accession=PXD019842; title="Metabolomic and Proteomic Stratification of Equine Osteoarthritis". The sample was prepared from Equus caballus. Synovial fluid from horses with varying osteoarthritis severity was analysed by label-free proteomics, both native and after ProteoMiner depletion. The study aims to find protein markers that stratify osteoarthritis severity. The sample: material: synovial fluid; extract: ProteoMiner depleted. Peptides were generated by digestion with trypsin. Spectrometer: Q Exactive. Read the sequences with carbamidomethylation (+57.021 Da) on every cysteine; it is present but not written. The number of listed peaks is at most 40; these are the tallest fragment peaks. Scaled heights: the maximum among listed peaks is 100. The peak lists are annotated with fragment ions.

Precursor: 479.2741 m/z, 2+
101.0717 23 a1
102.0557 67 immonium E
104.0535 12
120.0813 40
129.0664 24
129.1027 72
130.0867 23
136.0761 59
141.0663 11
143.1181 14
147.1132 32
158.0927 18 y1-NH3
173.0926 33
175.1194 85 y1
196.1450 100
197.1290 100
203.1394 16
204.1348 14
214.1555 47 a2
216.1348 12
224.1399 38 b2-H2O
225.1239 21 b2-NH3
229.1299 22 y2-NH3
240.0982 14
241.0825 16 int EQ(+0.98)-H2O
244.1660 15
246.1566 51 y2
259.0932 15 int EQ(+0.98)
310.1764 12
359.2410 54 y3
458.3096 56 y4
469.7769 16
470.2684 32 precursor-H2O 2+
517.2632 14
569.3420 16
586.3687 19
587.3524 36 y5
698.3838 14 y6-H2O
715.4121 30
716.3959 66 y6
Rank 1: QLEQ(+0.98)VIAR (95%)
Elemental formula: C41H72N12O14 | Share of listed intensity explained: 49% | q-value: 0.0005 | Measured neutral mass: 956.534 Da